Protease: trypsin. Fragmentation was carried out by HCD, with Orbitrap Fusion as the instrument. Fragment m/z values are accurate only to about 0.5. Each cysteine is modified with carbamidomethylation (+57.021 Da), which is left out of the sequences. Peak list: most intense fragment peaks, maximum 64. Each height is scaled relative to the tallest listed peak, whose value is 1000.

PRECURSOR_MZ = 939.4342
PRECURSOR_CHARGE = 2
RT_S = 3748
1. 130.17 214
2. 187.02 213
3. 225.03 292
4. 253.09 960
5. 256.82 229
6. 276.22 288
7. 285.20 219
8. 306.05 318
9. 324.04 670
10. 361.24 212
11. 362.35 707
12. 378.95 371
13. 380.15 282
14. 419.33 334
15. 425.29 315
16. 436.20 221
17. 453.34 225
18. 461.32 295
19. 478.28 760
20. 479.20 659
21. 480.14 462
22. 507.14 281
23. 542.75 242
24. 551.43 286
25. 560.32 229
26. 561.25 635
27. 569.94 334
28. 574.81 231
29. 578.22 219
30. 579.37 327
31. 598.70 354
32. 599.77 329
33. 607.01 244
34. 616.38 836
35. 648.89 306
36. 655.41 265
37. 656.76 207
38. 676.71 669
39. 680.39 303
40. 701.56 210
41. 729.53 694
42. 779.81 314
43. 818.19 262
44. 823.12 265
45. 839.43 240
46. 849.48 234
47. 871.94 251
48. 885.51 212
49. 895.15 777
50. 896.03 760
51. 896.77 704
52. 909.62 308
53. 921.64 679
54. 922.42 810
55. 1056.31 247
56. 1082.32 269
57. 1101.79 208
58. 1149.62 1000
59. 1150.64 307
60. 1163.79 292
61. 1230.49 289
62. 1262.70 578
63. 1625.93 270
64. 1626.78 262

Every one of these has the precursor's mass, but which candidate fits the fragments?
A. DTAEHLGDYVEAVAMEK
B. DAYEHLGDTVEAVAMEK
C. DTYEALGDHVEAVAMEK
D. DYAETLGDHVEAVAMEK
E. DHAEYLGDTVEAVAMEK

Answer: E

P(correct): 0.99
Matched peaks: y_11 = 1149.62 | b_2 = 253.09 | b_5 = 616.38 | y_4 = 478.28 | b_6 = 729.53 | b_3 = 324.04 | y_12 = 1262.70 | b_3-H2O = 306.05 | y_11 M+1 = 1150.64 | y_4-NH3 = 461.32 | a_2 = 225.03 | b_11 = 1230.49 | y_2 = 276.22 | b_10 2+ = 551.43 | y_15 = 1625.93 | y_15 M+1 = 1626.78 | y_5-NH3 = 560.32 | b_4 = 453.34 | y_1-NH3 = 130.17 | b_10 = 1101.79